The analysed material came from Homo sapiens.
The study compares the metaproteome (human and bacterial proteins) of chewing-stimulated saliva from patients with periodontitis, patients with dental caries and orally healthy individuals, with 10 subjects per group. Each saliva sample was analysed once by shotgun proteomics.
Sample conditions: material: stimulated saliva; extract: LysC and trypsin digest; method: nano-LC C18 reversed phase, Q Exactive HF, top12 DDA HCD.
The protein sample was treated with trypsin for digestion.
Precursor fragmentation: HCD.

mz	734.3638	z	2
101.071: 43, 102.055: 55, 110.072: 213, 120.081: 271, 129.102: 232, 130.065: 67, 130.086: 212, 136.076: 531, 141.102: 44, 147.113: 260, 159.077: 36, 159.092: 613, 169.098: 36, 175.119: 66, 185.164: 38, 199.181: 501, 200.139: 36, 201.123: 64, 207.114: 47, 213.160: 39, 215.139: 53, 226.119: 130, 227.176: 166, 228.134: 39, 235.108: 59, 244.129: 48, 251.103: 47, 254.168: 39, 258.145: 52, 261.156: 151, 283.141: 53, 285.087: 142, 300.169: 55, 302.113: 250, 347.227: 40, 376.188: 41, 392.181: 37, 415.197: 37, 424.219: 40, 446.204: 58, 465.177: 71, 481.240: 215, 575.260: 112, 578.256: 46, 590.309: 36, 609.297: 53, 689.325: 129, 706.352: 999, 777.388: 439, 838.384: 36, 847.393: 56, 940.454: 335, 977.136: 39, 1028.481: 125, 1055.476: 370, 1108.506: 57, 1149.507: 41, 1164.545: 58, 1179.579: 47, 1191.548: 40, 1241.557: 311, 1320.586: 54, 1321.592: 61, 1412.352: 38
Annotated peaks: [(706.352, "y6"), (159.092, "immonium W"), (136.076, "immonium Y"), (199.181, "a2"), (777.388, "y7"), (1055.476, "y9"), (940.454, "y8"), (1241.557, "y10"), (147.113, "y1"), (302.113, "int. WD"), (129.102, "y1-H2O"), (481.240, "y4"), (130.086, "y1-NH3"), (227.176, "b2"), (261.156, "y2"), (226.119, "int. PQ"), (689.325, "y6-NH3"), (465.177, "int. WDY"), (235.108, "int. YA"), (446.204, "int. PQGY"), (300.169, "int. LW"), (283.141, "int. PQG"), (609.297, "y5"), (244.129, "y2-NH3"), (207.114, "int. YA-CO"), (141.102, "int. AP-CO"), (101.071, "immonium Q"), (424.219, "y3"), (415.197, "int. LWD"), (169.098, "int. AP")]
Peptide candidates:
* ILWDYAPQGYNK, strong
Modified residues: none
Molecular formula: C70H98N16O19
Monoisotopic mass: 1466.7194 Da
Precursor mass error: -4.3 ppm
Explained intensity: 74%
Cleavages seen: 10 of 11
Protein match: Ferroxidase HEPHL1 (HEPHL1, Q6MZM0)
Location: 389-400
Taxon: Homo sapiens
Order taken from the database: none